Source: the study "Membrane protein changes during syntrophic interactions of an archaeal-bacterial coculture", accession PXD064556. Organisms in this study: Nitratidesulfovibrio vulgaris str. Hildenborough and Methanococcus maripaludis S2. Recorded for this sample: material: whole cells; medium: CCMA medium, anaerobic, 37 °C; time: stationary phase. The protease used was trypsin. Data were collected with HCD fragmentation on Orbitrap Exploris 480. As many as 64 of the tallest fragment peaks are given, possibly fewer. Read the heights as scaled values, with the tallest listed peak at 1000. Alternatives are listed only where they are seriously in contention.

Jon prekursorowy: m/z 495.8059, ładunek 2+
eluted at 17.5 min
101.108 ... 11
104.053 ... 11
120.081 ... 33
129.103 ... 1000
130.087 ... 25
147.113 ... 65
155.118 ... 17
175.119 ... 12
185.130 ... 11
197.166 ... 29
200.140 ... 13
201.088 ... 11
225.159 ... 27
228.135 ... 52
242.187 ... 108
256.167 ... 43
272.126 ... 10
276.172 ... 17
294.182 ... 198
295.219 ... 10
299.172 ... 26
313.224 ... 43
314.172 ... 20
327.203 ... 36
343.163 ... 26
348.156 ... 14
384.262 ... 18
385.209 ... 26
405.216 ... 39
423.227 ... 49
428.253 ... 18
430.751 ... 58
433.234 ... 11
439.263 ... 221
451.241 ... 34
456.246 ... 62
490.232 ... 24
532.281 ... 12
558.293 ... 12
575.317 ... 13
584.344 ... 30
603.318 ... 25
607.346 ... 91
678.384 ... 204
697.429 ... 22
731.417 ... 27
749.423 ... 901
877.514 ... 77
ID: LKAAIAEFK
Confidence in the match: 0.99
Modified residues: none | Chemical formula: C47H79N11O12 | Monoisotopic mass: 989.5910 Da | Precursor mass error: +6.3 ppm | Matched intensity: 89% | Bond coverage: 7 of 8 | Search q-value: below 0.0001 | Neutral mass: 989.597 Da
Annotated peaks: 147.113 is y1 | 294.182 is y2 | 423.227 is y3 | 607.346 is y5 | 678.384 is y6 | 749.423 is y7 | 877.514 is y8 | 439.263 is y8++ | 242.187 is b2 | 313.224 is b3 | 384.262 is b4 | 697.429 is b7 | 129.103 is y1-H2O | 130.087 is y1-NH3 | 276.172 is y2-H2O | 405.216 is y3-H2O | 731.417 is y7-H2O | 430.751 is y8-NH3++ | 225.159 is b2-NH3 | 185.130 is int AI | 200.140 is int KA | 201.088 is int AE | 256.167 is int AAI | 314.172 is int IAE | 327.203 is int AAIA | 348.156 is int AEF | 385.209 is int AIAE | 101.108 is immonium K | 120.081 is immonium F